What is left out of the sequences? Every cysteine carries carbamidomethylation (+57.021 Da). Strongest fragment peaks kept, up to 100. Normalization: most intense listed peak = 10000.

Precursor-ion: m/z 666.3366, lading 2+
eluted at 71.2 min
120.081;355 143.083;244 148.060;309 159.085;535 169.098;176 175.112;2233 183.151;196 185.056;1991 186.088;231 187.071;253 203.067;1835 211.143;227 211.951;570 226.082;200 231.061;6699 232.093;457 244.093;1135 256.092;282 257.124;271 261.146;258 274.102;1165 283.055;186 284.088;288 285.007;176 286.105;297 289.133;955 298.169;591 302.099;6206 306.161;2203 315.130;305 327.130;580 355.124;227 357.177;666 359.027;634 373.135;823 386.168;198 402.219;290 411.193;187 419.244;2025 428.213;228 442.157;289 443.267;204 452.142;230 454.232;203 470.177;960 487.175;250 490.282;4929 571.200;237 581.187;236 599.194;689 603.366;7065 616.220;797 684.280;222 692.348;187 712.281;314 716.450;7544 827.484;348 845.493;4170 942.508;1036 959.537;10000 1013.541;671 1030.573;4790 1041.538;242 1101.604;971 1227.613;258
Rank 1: DDAANELLAIMR - 0.99
Modifications: none
Share of listed intensity explained: 84%
Measured neutral mass: 1330.659 Da
Peak labels:
int. AA: 143.083
int. AN: 186.088
int. DA: 187.071
a2: 203.067
int. NE-H2O: 226.082
b2: 231.061
int. NE: 244.093
int. AAN: 257.124
a3: 274.102
b3-H2O: 284.088
y2-NH3: 289.133
b3: 302.099
y2: 306.161
int. ANE: 315.130
b4-H2O: 355.124
int. NEL: 357.177
b4: 373.135
int. AANE: 386.168
y3-NH3: 402.219
y3: 419.244
int. ANEL: 428.213
b5: 487.175
y4: 490.282
b6-NH3: 599.194
y5: 603.366
b6: 616.220
b7-NH3: 712.281
y6: 716.450
y7-H2O: 827.484
y7: 845.493
y8-NH3: 942.508
y8: 959.537
y9-NH3: 1013.541
y9: 1030.573
y10: 1101.604

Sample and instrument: The sample comes from Brucella abortus. Sample details: strain: 104-M; material: cells. The digest was prepared with trypsin. Instrument = Q Exactive.